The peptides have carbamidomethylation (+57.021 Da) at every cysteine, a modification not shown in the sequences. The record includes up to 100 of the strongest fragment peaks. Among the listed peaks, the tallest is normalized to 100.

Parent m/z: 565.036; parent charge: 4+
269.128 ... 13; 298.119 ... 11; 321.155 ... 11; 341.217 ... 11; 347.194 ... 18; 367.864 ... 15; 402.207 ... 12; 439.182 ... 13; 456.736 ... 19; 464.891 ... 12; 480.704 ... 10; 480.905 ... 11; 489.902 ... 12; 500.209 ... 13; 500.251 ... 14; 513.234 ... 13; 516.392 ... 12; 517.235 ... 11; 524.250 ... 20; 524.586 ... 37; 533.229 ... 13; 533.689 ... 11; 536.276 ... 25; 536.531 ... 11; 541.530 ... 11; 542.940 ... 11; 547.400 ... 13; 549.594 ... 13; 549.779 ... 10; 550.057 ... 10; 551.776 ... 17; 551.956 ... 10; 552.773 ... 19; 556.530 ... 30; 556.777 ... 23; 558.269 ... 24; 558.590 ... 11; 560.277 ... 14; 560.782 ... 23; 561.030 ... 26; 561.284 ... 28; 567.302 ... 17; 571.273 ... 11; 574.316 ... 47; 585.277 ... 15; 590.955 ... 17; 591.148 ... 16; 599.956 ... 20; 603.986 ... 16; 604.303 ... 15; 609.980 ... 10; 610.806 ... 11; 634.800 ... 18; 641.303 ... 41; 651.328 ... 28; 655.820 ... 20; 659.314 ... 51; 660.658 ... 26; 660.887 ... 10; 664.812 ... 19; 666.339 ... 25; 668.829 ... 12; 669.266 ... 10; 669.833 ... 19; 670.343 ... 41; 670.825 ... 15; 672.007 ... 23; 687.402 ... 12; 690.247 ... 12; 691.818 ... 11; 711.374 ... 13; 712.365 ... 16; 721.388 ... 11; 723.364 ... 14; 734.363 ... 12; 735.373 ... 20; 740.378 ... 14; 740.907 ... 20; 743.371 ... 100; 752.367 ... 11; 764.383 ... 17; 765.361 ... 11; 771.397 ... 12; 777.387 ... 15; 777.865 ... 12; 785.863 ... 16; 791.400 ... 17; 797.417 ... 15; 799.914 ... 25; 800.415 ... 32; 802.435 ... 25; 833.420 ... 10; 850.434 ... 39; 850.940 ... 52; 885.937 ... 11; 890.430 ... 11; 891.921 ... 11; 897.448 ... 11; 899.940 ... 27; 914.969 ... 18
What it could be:
  DKWQTLFDRHQDLNLEAK	0.99
PTMs: none
Chemical formula: C100H153N29O31
Explained intensity: 45%
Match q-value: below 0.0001
Observed mass: 2256.115 Da
Fragment matches:
| m/z | ion |
|---|---|
| 347.194 | y3 |
| 574.316 | y5 |
| 687.402 | y6 |
| 802.435 | y7 |
| 669.833 | y11^2+ |
| 743.371 | y12^2+ |
| 799.914 | y13^2+ |
| 850.434 | y14^2+ |
| 567.302 | y14^3+ |
| 609.980 | y15^3+ |
| 672.007 | y16^3+ |
| 558.269 | b4 |
| 659.314 | b5 |
| 785.863 | b12^2+ |
| 524.250 | b12^3+ |
| 599.956 | b14^3+ |
| 456.736 | y8-H2O^2+ |
| 734.363 | y12-H2O^2+ |
| 791.400 | y13-NH3^2+ |
| 641.303 | b5-H2O |
| 321.155 | b5-H2O^2+ |
| 655.820 | b10-NH3^2+ |
| 833.420 | b13-H2O^2+ |
| 890.430 | b14-H2O^2+ |
| 402.207 | a3 |
| 560.782 | p-NH3^4+ |
| 341.217 | internal LNL |
| 524.586 | b12^3+ M+1 |
| 561.030 | p-NH3^4+ M+1 |
| 561.284 | p-NH3^4+ M+2 |
| 800.415 | y13^2+ M+1 |
| 850.940 | y14^2+ M+1 |

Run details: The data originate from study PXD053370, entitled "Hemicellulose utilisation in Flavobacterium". Source species: Flavobacterium sp. F52. Recorded for this sample: material: whole cells; medium: minimal A medium with glucose. The enzyme used for digestion was trypsin. Recorded on Orbitrap Fusion.